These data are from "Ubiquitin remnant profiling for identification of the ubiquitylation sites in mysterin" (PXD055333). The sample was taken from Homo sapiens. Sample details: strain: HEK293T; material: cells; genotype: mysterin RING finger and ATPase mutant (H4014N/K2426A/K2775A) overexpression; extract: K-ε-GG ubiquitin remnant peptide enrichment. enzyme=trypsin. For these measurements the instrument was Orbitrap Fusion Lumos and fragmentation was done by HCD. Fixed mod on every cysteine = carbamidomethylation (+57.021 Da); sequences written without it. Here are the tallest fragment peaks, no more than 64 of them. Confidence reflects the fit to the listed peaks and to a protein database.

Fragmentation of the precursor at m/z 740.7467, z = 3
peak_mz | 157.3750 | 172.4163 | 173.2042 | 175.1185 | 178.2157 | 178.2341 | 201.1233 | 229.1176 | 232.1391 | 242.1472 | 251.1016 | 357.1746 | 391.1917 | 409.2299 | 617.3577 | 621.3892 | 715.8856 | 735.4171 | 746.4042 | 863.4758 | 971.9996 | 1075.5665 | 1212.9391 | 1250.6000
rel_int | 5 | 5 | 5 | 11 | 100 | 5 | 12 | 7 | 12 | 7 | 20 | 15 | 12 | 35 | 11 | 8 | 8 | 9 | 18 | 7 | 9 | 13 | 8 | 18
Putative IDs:
- DLQLLQGSK[GG]FLQNLVPHR (good)
Mass error: +0.4 ppm
Share of listed intensity explained: 34%
Cleavages seen: 7 of 17
Protein: Fanconi anemia group I protein (FANCI, Q9NVI1)
Observed mass: 2219.218 Da
Order not shown by the fragments: D1-L2, L4-L11, L14-V15, P16-H17
Fragment matches: y1 (175.1185), y3 (409.2299), y5 (621.3892), y6 (735.4171), y7 (863.4758), b2 (229.1176), b3 (357.1746), y12-H2O++ (746.4042), a2 (201.1233)